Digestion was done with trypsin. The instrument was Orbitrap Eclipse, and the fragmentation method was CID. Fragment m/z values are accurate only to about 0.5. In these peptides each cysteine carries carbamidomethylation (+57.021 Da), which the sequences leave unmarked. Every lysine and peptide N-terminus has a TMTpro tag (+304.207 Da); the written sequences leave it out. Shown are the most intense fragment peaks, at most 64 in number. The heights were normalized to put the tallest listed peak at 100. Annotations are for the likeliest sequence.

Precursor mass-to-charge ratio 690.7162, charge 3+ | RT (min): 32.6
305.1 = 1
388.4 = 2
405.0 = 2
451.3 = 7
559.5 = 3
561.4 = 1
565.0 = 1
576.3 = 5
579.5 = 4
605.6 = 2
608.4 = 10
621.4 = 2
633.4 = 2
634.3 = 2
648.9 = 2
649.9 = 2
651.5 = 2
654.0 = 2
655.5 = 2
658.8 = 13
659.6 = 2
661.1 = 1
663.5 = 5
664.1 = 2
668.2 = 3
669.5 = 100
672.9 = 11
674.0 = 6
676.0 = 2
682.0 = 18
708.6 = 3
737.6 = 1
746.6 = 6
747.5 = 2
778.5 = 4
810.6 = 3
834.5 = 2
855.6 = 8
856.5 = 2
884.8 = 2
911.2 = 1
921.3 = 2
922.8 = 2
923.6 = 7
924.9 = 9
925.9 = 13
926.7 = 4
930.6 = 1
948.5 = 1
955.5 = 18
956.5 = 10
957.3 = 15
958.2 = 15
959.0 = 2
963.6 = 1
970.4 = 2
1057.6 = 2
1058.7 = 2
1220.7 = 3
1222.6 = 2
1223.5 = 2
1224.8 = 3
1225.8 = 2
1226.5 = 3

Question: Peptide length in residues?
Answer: It contains 9 residues.

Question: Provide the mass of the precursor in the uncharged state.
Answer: 2069.127 Da, which is the difference m/z − 1.00728 multiplied by 3.

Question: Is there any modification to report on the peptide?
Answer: Yes, this peptide has oxidation on M2.

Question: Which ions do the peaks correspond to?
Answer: 451.3 (y1 +K), 579.5 (y2 +Q), 708.6 (y3 +E), 855.6 (y4 +F), 608.4 (b5 2+), 682.0 (b6 2+ +F), 746.6 (b7 2+ +E), 810.6 (b8 2+ +Q), 672.9 (b6-H2O 2+), 658.8 (y8-H2O 2+ or y8-NH3 2+), 856.5 (y4 isotope)

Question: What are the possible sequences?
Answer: KM(ox)ESDFEQK, 99%

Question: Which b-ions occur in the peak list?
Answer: b5, b6, b7 and b8.

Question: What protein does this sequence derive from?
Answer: Protein diaphanous homolog 1 (DIAPH1, O60610), residues 504 to 512.

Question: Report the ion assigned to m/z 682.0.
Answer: m/z 682.0, ion b6 2+, the first 6 residues (KMESDF), charge 2+.